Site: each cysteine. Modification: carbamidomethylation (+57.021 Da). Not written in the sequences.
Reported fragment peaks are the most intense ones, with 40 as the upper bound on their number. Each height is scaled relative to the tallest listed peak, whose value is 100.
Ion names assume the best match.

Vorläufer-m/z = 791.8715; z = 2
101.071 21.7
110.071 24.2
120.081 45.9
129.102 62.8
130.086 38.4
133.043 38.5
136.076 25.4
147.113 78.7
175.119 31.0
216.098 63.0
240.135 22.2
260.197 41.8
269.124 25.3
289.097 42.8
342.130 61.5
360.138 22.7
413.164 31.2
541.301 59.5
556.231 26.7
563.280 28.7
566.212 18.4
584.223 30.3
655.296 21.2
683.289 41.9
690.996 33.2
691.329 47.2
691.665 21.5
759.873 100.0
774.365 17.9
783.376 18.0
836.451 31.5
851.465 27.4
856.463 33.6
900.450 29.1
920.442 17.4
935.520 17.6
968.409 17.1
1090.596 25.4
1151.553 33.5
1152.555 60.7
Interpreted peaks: 759.873 -> prec-CH4SO++ | 147.113 -> y1 | 129.102 -> y1-H2O | 120.081 -> imm(F) | 289.097 -> b3 | 683.289 -> b7 | 260.197 -> y2 | 133.043 -> imm(C(cam)) | 130.086 -> y1-NH3 | 836.451 -> y8-CH4SO | 584.223 -> b6 | 900.450 -> y8 | 556.231 -> a6 | 110.071 -> imm(H) | 360.138 -> b4 | 101.071 -> a2 | 655.296 -> a7 | 566.212 -> b6-H2O | 935.520 -> y9-CH4SO
Top hit: GACASHVSTM[+15.9949]ASFLK
Assignment confidence: high
Also possible: none in contention
Mods: oxidation on M10; Molecular formula: C66H107N19O22S2; Calculated mass: 1581.7279 Da; Precursor error: +0.3 ppm; Matched intensity: 51%; Taxon: Homo sapiens

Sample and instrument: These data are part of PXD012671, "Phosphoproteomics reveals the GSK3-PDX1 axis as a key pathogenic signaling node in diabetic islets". The study covers Homo sapiens and Mus musculus. Sample conditions: material: pancreatic islets. The proteins underwent trypsin digestion. Tandem mass spectra were obtained on Q Exactive by means of HCD fragmentation.